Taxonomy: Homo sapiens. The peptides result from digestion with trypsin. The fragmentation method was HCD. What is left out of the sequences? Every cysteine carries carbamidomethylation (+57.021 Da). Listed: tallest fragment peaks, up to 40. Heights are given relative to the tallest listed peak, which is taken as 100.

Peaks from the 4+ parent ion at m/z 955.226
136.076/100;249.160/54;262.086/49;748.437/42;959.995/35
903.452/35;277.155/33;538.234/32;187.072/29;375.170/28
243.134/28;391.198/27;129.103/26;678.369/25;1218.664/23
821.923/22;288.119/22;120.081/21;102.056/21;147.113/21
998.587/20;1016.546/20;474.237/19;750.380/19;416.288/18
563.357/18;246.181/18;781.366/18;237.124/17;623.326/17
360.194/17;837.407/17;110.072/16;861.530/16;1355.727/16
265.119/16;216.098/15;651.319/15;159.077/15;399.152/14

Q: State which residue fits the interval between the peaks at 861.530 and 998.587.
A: Taking the difference yields 137.057, in agreement with histidine (H), residue mass 137.059.

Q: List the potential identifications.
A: LYNM[Oxidation]LVETGELENTYIIYTADHGYHIGQFGLVK - 0.99

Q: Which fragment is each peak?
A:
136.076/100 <imm. Y>;249.160/54 <a2>;262.086/49 <int(NM[Oxidation])>;748.437/42 <y7>;959.995/35 <y17^2>
903.452/35 <y16^2>;277.155/33 <b2>;538.234/32 <b4>;187.072/29 <int(GE)>;375.170/28 <int(NM[Oxidation]L)>
243.134/28 <int(EL)>;391.198/27 <b3>;129.103/26 <y1-H2O>;678.369/25 <y12^2>;1218.664/23 <y11>
821.923/22 <y15^2>;288.119/22 <int(ETG)>;120.081/21 <imm. F>;102.056/21 <imm. E>;147.113/21 <y1>
998.587/20 <y9>;1016.546/20 <y18^2>;474.237/19 <b4-CH4SO>;750.380/19 <b6>;416.288/18 <y4>
563.357/18 <y5>;246.181/18 <y2>;781.366/18 <?>;237.124/17 <int(TY-CO)>;623.326/17 <a5>
360.194/17 <int(M[Oxidation]LV)>;837.407/17 <?>;110.072/16 <imm. H>;861.530/16 <y8>;1355.727/16 <y12>
265.119/16 <int(TY)>;216.098/15 <int(NT)>;651.319/15 <b5>;159.077/15 <int(TG)>;399.152/14 <?>